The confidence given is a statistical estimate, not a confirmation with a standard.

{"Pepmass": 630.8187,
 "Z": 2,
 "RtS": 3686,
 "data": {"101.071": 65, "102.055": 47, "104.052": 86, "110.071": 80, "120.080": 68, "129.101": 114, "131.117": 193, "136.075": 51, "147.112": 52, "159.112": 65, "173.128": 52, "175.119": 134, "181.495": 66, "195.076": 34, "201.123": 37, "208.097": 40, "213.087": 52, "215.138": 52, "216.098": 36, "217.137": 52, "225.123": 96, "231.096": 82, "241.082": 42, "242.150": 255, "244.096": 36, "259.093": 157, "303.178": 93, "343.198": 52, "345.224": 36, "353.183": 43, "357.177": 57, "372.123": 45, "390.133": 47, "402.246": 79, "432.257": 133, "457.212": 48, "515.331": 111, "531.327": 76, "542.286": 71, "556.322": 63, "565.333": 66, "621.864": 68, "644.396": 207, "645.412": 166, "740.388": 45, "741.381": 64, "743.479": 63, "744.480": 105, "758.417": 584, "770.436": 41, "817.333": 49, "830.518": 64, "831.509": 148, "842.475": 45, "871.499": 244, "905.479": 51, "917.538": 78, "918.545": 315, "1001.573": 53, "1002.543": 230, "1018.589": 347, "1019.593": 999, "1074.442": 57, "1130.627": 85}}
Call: EEMINELVQR (prob. 0.99)
Modified residues: none
Elemental formula: C52H89N15O19S
Precursor error: +3.9 ppm
Explained intensity: 29%
Source protein: Ribosomal protein RPL7 (RPL7, A0A125YUF7)
Residues: 247-256
Order taken from the database: N5-E6
Peak labels:
758.417 → y6
871.499 → y7
1002.543 → y8
259.093 → b2
175.119 → y1
515.331 → y4
303.178 → y2
104.052 → Imm-M
231.096 → a2
402.246 → y3
101.071 → Imm-Q
357.177 → internal INE
102.055 → a1
390.133 → b3
372.123 → b3-H2O
241.082 → b2-H2O

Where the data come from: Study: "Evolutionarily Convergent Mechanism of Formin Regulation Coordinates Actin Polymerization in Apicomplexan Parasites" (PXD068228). The sample comes from Toxoplasma gondii ME49. Sample conditions: strain: ME49; extract: in-gel tryptic digest. enzyme=trypsin. Instrument used: Orbitrap Eclipse.